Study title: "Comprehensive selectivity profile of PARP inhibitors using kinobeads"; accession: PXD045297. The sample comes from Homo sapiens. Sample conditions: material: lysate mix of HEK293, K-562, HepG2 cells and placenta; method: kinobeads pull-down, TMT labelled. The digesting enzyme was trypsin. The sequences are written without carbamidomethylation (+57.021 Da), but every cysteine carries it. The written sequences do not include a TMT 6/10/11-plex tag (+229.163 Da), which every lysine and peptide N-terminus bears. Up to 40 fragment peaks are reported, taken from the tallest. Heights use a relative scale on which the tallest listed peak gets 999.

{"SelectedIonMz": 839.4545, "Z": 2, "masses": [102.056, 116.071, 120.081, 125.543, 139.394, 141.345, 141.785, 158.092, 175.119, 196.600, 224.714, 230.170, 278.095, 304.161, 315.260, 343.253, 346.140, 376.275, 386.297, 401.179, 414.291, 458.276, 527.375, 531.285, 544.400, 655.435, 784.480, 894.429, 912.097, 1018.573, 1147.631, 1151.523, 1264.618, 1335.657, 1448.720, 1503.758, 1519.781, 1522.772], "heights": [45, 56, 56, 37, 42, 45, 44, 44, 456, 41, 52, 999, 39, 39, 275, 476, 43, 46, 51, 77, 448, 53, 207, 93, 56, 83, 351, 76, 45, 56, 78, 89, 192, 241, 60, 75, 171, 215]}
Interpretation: LALQEFSELNER
Reliability: almost certain, 99%
Next best: -
Modified residues: only the fixed ones
Calculated mass: 1676.8936 Da
Precursor error: +0.5 ppm
Cleavages seen: 9 of 11
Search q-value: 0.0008
Order not shown by the fragments: F6-S7, L9-N10
Peak labels: imm. E (102.056); imm. F (120.081); y1-NH3 (158.092); y1 (175.119); tag ion (230.170); y2 (304.161); a1 (315.260); b1 (343.253); a2 (386.297); y3-NH3 (401.179); b2 (414.291); b3 (527.375); y4 (531.285); b4 (655.435); b5 (784.480); y7 (894.429); b7 (1018.573); b8 (1147.631); y9 (1151.523); y10 (1264.618); y11 (1335.657)